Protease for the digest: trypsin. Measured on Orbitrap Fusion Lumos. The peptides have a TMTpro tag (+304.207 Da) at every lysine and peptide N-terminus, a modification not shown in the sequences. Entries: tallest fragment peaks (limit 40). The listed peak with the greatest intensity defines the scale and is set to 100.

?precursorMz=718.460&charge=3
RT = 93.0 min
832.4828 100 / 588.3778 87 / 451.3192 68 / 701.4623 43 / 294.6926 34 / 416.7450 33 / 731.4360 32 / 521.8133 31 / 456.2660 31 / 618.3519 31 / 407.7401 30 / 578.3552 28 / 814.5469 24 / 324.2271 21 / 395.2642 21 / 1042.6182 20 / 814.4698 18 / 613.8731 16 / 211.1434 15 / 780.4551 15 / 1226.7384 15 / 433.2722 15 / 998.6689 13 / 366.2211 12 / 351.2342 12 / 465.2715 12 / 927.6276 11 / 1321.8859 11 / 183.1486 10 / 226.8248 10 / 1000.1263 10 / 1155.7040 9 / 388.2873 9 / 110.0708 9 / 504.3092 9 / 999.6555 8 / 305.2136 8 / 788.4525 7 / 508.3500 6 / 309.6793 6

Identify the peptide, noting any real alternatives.
QANLTPLLAILLHK
Probability correct: 0.99
Also possible: none

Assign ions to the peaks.
y(1) +K (451.3192) | y(2) +H (588.3778) | y(2)^2+ (294.6926) | y(3) +L (701.4623) | y(3)^2+ (351.2342) | y(4) +L (814.5469) | y(5) +I (927.6276) | y(6) +A (998.6689) | y(9) +PLL (1321.8859) | b(1) +Q (433.2722) | b(2) +A (504.3092) | b(3) +N (618.3519) | b(4) +L (731.4360) | b(5) +T (832.4828) | b(7) +PL (1042.6182) | b(8) +L (1155.7040) | b(9) +A (1226.7384) | b(5)-H2O (814.4698) | int(PL-CO) (183.1486) | int(PL) (211.1434) | int(PLL) (324.2271) | int(PLLA) (395.2642) | int(PLLAI) (508.3500) | imm(H) (110.0708) | whole tag (305.2136)